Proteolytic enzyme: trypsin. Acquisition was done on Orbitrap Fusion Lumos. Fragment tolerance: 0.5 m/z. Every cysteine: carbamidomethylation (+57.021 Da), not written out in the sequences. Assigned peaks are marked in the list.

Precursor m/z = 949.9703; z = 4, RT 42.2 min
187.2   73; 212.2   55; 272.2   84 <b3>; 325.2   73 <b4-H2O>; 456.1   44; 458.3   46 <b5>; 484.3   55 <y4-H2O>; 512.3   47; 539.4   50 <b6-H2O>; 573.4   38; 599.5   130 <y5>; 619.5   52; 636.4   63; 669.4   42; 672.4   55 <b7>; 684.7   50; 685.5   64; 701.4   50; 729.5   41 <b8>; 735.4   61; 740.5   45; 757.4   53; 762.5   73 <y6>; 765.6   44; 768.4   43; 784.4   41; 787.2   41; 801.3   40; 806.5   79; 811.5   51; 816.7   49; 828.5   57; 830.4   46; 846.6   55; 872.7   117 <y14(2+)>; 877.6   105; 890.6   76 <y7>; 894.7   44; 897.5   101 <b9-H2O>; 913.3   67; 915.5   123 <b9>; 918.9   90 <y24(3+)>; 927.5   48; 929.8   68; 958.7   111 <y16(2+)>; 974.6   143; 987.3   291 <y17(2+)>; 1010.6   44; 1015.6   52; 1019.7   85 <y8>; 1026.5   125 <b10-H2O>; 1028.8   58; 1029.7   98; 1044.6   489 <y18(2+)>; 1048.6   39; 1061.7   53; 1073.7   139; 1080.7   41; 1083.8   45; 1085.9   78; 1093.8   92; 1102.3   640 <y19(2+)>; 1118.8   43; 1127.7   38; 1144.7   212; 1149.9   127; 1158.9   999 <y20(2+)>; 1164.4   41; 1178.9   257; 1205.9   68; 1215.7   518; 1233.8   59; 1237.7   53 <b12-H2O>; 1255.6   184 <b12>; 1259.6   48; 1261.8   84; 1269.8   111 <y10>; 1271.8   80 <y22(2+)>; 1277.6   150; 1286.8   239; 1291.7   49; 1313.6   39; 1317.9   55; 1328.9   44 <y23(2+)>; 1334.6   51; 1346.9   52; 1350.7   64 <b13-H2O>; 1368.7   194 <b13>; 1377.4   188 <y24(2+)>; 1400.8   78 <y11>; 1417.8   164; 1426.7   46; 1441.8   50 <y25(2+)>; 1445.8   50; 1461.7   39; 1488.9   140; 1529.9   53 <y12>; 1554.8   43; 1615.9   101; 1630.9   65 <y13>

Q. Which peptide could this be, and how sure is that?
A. TIGADVDGWEPNLILDDGGDLTEMLHEKYPEILK
Confidence in the match: near certain, 99%
Runners-up: none found